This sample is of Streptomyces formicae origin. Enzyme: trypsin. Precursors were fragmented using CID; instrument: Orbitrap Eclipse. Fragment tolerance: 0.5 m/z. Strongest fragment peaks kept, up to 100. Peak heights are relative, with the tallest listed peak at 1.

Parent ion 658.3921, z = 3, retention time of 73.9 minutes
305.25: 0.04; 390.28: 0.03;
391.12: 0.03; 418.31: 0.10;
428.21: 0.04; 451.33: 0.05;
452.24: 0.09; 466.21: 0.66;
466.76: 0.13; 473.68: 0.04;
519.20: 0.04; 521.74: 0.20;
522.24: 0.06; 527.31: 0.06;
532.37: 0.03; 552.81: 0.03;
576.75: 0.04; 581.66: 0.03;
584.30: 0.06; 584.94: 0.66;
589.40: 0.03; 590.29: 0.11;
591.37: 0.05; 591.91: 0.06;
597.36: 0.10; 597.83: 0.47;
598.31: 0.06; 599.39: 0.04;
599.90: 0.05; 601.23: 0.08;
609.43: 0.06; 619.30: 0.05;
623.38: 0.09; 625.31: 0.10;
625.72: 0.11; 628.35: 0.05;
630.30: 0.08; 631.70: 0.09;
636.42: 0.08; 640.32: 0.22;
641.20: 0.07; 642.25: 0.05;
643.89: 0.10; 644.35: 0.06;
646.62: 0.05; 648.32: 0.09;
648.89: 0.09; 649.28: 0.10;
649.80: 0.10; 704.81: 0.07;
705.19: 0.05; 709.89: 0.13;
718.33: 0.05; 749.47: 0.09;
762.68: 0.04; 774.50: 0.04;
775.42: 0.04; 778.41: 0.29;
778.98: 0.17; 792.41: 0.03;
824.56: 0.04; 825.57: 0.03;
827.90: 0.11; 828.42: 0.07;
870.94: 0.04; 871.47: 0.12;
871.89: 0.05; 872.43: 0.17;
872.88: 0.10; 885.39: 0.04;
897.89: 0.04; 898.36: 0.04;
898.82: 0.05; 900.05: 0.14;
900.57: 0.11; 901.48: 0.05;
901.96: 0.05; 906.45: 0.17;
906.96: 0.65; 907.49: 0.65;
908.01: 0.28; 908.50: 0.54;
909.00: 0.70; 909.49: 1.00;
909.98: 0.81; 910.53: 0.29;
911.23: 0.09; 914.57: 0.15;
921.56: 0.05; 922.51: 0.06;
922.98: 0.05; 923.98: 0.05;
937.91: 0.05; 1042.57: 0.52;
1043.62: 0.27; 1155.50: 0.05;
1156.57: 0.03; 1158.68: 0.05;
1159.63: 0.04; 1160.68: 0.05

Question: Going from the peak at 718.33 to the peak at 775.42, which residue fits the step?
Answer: Between the peaks lies a gap of 57.09, matching glycine (G), for which the residue mass is 57.02.

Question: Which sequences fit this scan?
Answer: (tmtpro)-LTAQGRPPVALFVSGR
Confidence in the match: 99%
Alternative assignments: n/a

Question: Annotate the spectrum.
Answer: 466.21 b6 2+, 1042.57 y10, 778.41 y15 2+ or b12 2+, 1043.62 y10 isotope, 521.74 y10 2+, 914.57 b6-NH3, 900.05 b15 2+, 871.47 b14 2+, 590.29 b3, 827.90 b13 2+, 418.31 y4 or b1, 648.32 b10 2+, 749.47 y7, 628.35 y12 2+, 718.33 b4, 591.37 b3 isotope, 599.90 y11 2+, 775.42 b5, 390.28 a1

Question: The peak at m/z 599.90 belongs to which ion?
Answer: m/z 599.90 is y11 2+: the last 11 residues (RPPVALFVSGR), charge 2+.

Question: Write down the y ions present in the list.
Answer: y7, y10, y11 and y12.